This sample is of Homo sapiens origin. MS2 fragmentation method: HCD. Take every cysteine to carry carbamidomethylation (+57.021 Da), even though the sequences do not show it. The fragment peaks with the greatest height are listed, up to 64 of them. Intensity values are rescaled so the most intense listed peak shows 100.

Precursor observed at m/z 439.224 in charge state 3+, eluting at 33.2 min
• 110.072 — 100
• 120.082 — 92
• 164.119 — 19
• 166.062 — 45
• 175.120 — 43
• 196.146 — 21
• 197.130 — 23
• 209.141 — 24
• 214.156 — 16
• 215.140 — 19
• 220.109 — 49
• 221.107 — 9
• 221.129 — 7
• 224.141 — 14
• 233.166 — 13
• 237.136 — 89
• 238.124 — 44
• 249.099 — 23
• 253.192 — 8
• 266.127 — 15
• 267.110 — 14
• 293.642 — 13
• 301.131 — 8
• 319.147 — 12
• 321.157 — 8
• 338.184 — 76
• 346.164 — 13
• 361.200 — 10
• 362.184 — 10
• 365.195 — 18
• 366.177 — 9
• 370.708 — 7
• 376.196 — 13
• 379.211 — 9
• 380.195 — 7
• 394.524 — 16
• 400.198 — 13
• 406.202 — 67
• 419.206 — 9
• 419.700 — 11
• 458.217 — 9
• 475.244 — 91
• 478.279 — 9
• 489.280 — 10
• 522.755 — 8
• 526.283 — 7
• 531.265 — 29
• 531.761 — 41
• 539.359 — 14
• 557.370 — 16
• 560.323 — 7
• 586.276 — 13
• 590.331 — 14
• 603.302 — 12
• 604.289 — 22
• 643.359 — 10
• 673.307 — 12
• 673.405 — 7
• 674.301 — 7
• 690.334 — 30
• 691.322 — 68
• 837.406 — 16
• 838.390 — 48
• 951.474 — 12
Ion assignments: y1 +R at 175.120, y2 +Y at 338.184, y3 +H at 475.244, y3^2+ at 238.124, y4 +Q[Deamidated] at 604.289, y5 +S at 691.322, y5^2+ at 346.164, y6 +F at 838.390, y6^2+ at 419.700, y7 +L at 951.474, y9^3+ +HQ at 406.202, b2 +VH at 237.136, b3 +Q at 365.195, b4 +L at 478.279, y2-NH3 at 321.157, y3-NH3 at 458.217, y4-H2O at 586.276, y5-H2O at 673.307, y8-H2O^2+ at 531.265, y8-NH3^2+ at 531.761, a2 at 209.141, internal HQ at 266.127, internal Q[Deamidated]H at 267.110, internal HY at 301.131, internal HQL at 379.211, internal HQLF at 526.283, imm(H) at 110.072, imm(F) at 120.082
Top candidate: VHQLFSQ[Deamidated]HYR
Certainty: secure
Intensity explained: 65% | Bond coverage: 9 of 9